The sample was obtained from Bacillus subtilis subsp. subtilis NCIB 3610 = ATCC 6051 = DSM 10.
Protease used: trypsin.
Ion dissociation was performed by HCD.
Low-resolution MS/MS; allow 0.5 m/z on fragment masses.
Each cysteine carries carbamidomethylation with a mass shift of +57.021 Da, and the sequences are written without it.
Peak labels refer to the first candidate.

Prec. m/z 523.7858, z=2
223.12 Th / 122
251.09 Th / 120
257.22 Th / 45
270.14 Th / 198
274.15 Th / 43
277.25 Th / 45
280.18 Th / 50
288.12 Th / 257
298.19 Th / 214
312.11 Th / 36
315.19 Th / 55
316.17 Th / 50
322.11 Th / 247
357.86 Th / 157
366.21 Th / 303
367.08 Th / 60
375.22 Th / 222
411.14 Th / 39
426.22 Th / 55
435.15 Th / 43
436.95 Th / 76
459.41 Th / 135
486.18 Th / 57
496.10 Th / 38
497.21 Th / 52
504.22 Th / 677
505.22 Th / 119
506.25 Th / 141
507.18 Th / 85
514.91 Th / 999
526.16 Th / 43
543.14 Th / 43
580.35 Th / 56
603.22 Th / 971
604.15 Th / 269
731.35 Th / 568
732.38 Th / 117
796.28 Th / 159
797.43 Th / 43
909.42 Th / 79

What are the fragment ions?
y2 +VR = 274.15, y3 +T = 375.22, y4 +E = 504.22, y5 +V = 603.22, y6 +K = 731.35, y6++ = 366.21, y7++ +W = 459.41, b4 = 543.14, y2-NH3 = 257.22, y4-H2O = 486.18, b2-H2O = 298.19, b3-H2O = 426.22, b4-NH3 = 526.16, a2 = 288.12, precursor-H2O++ = 514.91, y4 13C = 505.22, y5 13C = 604.15, y6 13C = 732.38

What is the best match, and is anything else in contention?
EWKVETVR (0.99)

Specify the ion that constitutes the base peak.
The ion precursor-H2O++ gives the peak at m/z 514.91; it corresponds to the whole peptide after loss of water.

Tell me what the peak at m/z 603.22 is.
At m/z 603.22 the ion is y5, which denotes the last 5 residues (VETVR), charge 1+.

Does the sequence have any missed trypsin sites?
Cleavage was missed after K3, for a total of 1.